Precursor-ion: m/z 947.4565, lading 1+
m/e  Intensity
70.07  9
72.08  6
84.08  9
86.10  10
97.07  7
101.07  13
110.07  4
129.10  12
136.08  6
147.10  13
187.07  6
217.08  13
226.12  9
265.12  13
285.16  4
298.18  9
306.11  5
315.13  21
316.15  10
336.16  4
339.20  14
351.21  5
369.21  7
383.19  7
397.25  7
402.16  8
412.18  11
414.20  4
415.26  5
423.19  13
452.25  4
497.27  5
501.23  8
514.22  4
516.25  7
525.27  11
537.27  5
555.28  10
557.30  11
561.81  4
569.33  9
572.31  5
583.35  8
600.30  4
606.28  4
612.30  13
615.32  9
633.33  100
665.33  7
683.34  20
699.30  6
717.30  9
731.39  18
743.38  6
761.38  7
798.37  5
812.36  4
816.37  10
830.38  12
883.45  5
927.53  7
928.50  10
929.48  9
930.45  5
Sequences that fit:
1) GEQPLSAM(ox)V (fairly confident, 90%)
Calculated mass: 946.4430 Da; Mass error: +6.6 ppm; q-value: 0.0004; From protein: Ubiquitin-like modifier-activating enzyme 1 (UBA1, P22314); Location: 213-221; Measured neutral mass: 946.449 Da; Order not fixed by the main ion series: G1-E2
Fragment ions: 265.12: y2, 336.16: y3, 423.19: y4, 633.33: y6, 761.38: y7, 187.07: b2, 315.13: b3, 412.18: b4, 525.27: b5, 612.30: b6, 683.34: b7, 830.38: b8, 569.33: y6-CH4SO, 615.32: y6-H2O, 743.38: y7-H2O, 665.33: b7-H2O, 812.36: b8-H2O, 497.27: a5, 883.45: precursor-CH4SO, 226.12: internal-QP, 298.18: internal-PLS, 306.11: internal-SAM(ox), 339.20: internal-QPL, 369.21: internal-PLSA, 516.25: internal-PLSAM(ox), 70.07: imm P, 72.08: imm V, 86.10: imm L/I, 101.07: imm Q

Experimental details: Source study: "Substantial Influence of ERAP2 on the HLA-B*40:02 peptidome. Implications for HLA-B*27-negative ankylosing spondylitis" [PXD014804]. The sample was obtained from Homo sapiens. Conditions of this sample: strain: HMy2.C1R transfected with HLA-B*40:02; material: B lymphoblastoid cells; extract: HLA class I-bound peptides (W6/32 immunoaffinity, acid elution). Which protease was used? None; the peptides were measured undigested. Spectra from Q Exactive, fragmentation method HCD.